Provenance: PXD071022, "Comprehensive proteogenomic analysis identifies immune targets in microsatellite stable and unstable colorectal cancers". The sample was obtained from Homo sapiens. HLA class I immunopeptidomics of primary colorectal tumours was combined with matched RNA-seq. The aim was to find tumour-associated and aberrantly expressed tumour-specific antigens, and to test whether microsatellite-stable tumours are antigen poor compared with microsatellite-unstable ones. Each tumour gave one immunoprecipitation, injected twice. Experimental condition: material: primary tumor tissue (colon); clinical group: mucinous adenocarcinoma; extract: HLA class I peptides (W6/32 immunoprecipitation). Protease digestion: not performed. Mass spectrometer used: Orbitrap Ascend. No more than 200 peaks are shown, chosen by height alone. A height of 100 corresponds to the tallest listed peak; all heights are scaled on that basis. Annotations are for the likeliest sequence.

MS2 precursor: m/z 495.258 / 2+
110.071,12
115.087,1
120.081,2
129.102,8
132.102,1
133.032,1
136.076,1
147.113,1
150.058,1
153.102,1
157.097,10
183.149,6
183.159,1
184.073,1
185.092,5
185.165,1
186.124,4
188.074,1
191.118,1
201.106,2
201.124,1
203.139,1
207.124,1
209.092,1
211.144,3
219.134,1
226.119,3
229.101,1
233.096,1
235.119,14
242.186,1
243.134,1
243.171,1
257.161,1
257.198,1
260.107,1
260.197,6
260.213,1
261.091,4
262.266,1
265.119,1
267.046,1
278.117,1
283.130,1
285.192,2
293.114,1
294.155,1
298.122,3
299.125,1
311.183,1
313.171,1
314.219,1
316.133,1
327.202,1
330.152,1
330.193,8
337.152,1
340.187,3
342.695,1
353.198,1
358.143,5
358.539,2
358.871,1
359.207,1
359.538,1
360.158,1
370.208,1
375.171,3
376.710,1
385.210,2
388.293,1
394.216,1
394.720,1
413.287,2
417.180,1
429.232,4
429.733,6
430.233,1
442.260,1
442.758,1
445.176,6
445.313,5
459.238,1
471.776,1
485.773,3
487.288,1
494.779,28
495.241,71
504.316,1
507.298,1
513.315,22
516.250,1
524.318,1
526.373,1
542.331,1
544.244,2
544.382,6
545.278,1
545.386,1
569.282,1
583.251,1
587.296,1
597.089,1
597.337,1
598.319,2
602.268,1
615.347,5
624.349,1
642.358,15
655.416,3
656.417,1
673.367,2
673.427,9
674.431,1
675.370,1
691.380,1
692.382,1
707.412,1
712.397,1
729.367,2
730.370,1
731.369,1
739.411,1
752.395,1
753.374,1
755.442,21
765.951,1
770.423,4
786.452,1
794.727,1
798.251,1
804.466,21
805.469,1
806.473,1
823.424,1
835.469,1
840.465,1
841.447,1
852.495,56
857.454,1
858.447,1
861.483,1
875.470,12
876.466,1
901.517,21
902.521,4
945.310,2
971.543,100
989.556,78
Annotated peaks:
y(1) +M 150.058
y(2) +Q 278.117
y(3) +P 375.171
b(5) 487.288
b(6) +Q 615.347
b(7) +P 712.397
b(8) +Q 840.465
y(2)-H2O 260.107
y(2)-NH3 261.091
y(3)-NH3 358.143
b(6)-H2O 597.337
b(6)-NH3 598.319
b(8)-NH3 823.424
Plausible peptides: {"KSSLAQPQM": "toss-up, 60%"}
Measured neutral mass: 988.501 Da
Probably mixed in: HPLEPGRAL [z=2] - y(1) 132.102, y(2) 203.139, b(2) 235.119, y(5) 513.315, y(6) 642.358, y(7) 755.442, y(8) 852.495